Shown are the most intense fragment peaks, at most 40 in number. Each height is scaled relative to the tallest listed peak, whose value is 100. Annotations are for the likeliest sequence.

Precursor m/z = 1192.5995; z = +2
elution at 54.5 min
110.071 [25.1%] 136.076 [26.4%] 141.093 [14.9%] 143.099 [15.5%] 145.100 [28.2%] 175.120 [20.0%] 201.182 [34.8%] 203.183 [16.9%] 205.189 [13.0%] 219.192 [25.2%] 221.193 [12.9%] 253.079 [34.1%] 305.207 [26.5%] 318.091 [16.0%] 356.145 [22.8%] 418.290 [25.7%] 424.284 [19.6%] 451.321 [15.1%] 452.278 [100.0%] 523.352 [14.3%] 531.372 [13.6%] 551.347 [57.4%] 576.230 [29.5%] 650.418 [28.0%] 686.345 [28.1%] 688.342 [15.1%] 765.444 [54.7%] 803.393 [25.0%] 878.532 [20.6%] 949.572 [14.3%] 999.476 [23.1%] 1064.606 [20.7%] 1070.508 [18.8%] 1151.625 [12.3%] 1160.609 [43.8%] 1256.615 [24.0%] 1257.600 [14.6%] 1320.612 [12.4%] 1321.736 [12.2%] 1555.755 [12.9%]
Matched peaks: 175.120 y1 +R; 1320.612 y12; 452.278 b1 +[iTRAQ8plex]-F; 551.347 b2 +V; 650.418 b3 +V; 765.444 b4 +D; 878.532 b5 +L; 949.572 b6 +A; 1064.606 b7 +D; 1151.625 b8 +S; 1321.736 b10 +VA; 686.345 y6-CH4SO; 999.476 y9-CH4SO; 1070.508 y10-CH4SO; 1256.615 y12-CH4SO; 1555.755 y15-CH4SO; 424.284 a1; 523.352 a2; 1160.609 precursor-CH4SO^2
Best hit: [iTRAQ8plex]-FVVDLADSVAPTDIEEGM[Oxidation]R (confidence 99%)
Calculated monoisotopic mass: 2383.1884 Da; Precursor error: -1.7 ppm; Explained intensity: 54%; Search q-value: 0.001; Protein: 26S proteasome regulatory subunit 7 (C7M84_002649, A0A3R7MC01); Observed mass: 2383.184 Da; Order taken from the database: V9-A10, P11-M18

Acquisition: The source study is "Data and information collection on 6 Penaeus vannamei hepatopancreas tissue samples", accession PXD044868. Origin (species): Penaeus vannamei. Sample details: material: hepatopancreas; treatment: white spot syndrome virus infection; time: 12 h post infection. Peptides were produced with trypsin as the protease. Instrument = Q Exactive HF.